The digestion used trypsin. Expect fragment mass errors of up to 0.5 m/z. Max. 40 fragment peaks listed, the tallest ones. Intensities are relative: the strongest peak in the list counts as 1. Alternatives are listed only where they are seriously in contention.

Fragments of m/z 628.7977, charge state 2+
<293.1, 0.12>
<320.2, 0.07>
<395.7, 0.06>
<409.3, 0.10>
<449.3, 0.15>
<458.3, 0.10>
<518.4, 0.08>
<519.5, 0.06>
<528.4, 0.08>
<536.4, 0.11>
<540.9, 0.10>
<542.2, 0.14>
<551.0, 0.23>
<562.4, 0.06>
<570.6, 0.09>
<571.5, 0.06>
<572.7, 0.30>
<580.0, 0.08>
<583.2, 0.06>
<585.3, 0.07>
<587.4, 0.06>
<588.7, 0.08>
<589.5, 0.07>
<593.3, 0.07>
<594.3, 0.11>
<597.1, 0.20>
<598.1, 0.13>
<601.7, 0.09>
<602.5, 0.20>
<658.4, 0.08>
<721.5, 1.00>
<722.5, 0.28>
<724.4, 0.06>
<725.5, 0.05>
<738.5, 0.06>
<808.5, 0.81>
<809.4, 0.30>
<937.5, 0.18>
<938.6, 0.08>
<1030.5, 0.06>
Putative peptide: VGYESPSQFSR (firm)
Modifications: none
Molecular formula: C55H81N15O19
Theoretical neutral mass: 1255.5833 Da
Mass error: -2.0 ppm
Explained intensity: 56%
Backbone bonds with an ion: 5 of 10
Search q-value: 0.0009
Observed mass: 1255.581 Da
Stretches of unproven order: V1-G2, P6-Q8, F9-R11
Ion assignments: 409.3 y3, 721.5 y6, 808.5 y7, 937.5 y8, 551.0 y9++, 320.2 b3, 449.3 b4, 536.4 b5, 518.4 b5-H2O, 722.5 y6 13C, 809.4 y7 13C, 938.6 y8 13C